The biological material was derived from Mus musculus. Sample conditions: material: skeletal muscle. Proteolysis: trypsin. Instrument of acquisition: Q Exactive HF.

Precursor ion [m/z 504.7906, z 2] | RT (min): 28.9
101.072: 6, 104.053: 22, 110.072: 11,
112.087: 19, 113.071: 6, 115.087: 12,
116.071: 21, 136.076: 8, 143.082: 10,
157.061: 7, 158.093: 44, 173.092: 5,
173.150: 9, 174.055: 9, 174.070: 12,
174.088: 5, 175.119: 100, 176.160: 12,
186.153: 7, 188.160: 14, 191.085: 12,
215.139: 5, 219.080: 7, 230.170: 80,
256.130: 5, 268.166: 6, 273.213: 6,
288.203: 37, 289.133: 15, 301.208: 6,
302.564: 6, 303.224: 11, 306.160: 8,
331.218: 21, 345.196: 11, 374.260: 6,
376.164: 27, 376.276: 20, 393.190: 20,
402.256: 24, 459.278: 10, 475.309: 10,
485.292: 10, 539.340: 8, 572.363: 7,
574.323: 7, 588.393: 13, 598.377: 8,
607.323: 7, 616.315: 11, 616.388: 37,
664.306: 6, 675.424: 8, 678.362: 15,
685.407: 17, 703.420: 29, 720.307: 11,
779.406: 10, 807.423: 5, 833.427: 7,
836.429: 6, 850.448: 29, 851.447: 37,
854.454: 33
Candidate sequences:
* (tmt)-TATLSMR | 98%
PTMs: a TMT 6/10/11-plex tag on the N-terminus
Precursor error: +3.0 ppm
Matched intensity: 57%
Residues the ladder does not order: T3-L4
Explained peaks:
- 175.12: y1+
- 230.17: whole tag
- 158.09: y1-NH3+
- 616.39: b4+
- 703.42: b5+
- 376.16: y3-NH3+
- 402.26: b2+
- 104.05: imm M
- 331.22: b1+
- 393.19: y3+
- 112.09: imm R-NH3
- 685.41: b5-H2O+
- 678.36: y6+
- 289.13: y2-NH3+
- 588.39: a4+
- 191.09: internal SM-CO
- 303.22: a1+
- 485.29: b3-H2O+
- 475.31: a3+
- 675.42: a5+
- 598.38: b4-H2O+
- 306.16: y2+
- 219.08: internal SM
- 607.32: y5+
- 374.26: a2+
- 215.14: internal TL
- 173.09: internal AT